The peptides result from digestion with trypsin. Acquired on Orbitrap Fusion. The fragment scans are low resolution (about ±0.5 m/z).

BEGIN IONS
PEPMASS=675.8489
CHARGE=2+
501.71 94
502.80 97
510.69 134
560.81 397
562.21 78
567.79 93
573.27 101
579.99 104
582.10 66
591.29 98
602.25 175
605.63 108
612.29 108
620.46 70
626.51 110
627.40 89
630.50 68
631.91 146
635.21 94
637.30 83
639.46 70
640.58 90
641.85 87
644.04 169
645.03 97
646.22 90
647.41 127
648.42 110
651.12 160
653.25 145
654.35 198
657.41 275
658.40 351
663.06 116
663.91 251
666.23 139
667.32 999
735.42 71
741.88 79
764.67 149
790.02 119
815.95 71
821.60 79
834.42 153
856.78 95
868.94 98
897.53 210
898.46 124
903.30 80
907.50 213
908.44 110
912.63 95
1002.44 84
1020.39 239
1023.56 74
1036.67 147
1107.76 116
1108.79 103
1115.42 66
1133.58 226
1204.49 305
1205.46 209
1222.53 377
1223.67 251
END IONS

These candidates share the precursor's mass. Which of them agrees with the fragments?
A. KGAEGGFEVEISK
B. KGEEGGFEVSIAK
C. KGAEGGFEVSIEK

(B)
Matched b and y ions: 6 for A, 11 for B and 5 for C.

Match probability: 0.99
What each peak is: {"907.50": "y9", "1036.67": "y10", "1222.53": "y12", "834.42": "b8", "1020.39": "b10", "1133.58": "b11", "1204.49": "b12", "1002.44": "b10-H2O", "1115.42": "b11-H2O", "667.32": "parent-H2O 2+", "908.44": "y9 isotope", "1205.46": "b12 isotope", "1223.67": "y12 isotope"}